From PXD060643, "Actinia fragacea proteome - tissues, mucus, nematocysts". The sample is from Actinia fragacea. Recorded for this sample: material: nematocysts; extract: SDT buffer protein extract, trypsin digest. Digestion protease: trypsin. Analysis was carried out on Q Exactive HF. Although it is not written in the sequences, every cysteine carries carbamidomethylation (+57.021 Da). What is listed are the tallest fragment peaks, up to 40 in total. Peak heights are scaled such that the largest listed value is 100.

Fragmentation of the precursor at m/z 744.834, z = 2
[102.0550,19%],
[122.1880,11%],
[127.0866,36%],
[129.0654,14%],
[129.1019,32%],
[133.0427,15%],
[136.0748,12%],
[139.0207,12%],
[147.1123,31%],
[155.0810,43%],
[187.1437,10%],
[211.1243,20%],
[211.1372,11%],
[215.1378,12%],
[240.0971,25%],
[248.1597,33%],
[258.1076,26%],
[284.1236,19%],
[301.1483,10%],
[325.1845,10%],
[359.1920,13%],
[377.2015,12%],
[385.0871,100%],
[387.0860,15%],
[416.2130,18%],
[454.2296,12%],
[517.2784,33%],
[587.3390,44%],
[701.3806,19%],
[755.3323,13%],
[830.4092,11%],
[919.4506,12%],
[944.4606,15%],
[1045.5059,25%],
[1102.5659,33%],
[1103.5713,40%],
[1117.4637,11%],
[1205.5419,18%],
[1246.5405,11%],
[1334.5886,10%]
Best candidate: GPECTNENPLETK (0.99)
PTMs: only the fixed ones
Theoretical neutral mass: 1487.6562 Da
Stretches of unproven order: G1-P2, N6-E7, P9-L10
Explained peaks: 587.3390: y5, 155.0810: b2, 127.0866: a2, 248.1597: y2, 129.1019: y1-H2O, 147.1123: y1, 1045.5059: y9, 701.3806: y6, 284.1236: b3, 102.0550: imm E, 1205.5419: y10, 133.0427: imm C(cam), 944.4606: y8, 359.1920: y3-H2O, 454.2296: internal ENPL, 377.2015: y3, 325.1845: internal NPL, 1334.5886: y11